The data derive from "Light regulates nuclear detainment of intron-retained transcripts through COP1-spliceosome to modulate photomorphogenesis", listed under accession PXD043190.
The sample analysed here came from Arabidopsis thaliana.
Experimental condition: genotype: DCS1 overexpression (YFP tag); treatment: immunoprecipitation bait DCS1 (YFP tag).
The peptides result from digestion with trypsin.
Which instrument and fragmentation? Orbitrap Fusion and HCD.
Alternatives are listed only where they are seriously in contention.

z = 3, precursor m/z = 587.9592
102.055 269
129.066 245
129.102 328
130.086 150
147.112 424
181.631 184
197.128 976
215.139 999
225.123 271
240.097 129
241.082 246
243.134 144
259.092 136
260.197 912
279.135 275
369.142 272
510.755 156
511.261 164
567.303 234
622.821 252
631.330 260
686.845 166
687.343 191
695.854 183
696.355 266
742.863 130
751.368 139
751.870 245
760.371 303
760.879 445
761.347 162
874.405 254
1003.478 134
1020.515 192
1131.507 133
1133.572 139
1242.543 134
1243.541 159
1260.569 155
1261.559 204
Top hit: EIEEQLNYRPDDLK (confidence 99%)
Theoretical neutral mass: 1760.8581 Da; Share of listed intensity explained: 67%; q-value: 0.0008
Peak assignments: 102.06: a(1); 129.10: y(1)-H2O; 130.09: y(1)-NH3; 147.11: y(1); 215.14: a(2); 225.12: b(2)-H2O; 241.08: int(EE-H2O); 243.13: b(2); 259.09: int(EE); 260.20: y(2); 510.76: y(8)^2; 511.26: y(8)^2 isotope; 567.30: y(9)^2; 622.82: y(10)-NH3^2; 631.33: y(10)^2; 686.85: y(11)-H2O^2; 687.34: y(11)-NH3^2; 695.85: y(11)^2; 696.36: y(11)^2 isotope; 751.37: y(12)-H2O^2; 751.87: y(12)-NH3^2; 760.37: y(12)^2; 760.88: y(12)^2 isotope; 1003.48: y(8)-NH3; 1020.52: y(8)